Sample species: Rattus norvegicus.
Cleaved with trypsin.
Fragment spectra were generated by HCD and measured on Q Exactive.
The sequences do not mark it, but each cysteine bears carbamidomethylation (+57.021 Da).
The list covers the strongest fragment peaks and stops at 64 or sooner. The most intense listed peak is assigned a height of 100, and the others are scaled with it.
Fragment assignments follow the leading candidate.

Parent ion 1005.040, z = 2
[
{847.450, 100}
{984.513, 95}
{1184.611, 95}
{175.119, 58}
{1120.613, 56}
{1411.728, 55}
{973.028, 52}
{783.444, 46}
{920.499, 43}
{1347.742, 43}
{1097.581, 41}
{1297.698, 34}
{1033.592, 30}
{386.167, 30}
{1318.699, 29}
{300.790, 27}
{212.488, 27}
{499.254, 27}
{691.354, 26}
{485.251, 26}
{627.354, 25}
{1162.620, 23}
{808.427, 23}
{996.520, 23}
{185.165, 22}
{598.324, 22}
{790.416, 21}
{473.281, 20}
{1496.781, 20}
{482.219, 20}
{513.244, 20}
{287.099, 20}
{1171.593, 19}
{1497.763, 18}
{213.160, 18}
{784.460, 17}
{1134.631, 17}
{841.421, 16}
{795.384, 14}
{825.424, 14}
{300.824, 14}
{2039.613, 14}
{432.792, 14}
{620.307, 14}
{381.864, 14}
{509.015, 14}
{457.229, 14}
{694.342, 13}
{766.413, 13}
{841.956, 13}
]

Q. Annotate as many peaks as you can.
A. 175.119 is y1, 473.281 is y4, 620.307 is y5, 691.354 is y6, 790.416 is y7, 847.450 is y8, 984.513 is y9, 1097.581 is y10, 1184.611 is y11, 1297.698 is y12, 1411.728 is y13, 213.160 is b2, 499.254 is b5, 598.324 is b6, 1162.620 is b11, 1318.699 is b13, 627.354 is y6-CH4SO, 783.444 is y8-CH4SO, 920.499 is y9-CH4SO, 1033.592 is y10-CH4SO, 1120.613 is y11-CH4SO, 1347.742 is y13-CH4SO, 482.219 is b5-NH3, 694.342 is b7-H2O, 808.427 is b8-NH3, 185.165 is a2, 973.028 is precursor-CH4SO²⁺, 996.520 is precursor-NH3²⁺, 287.099 is int DGN, 386.167 is int DGNV

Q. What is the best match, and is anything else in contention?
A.
1. VLDGNVNLSLHGVAM[Oxidation]NAIR (90%)

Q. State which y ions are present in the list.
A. y1, y4, y5, y6, y7, y8, y9, y10, y11, y12 and y13.

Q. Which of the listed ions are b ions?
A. b2, b5, b6, b11 and b13.

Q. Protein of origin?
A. Peroxisomal acyl-coenzyme A oxidase 2 (Acox2, P97562), residues 109 to 127.

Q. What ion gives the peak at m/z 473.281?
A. At m/z 473.281 the ion is y4, which denotes the last 4 residues (NAIR), charge 1+.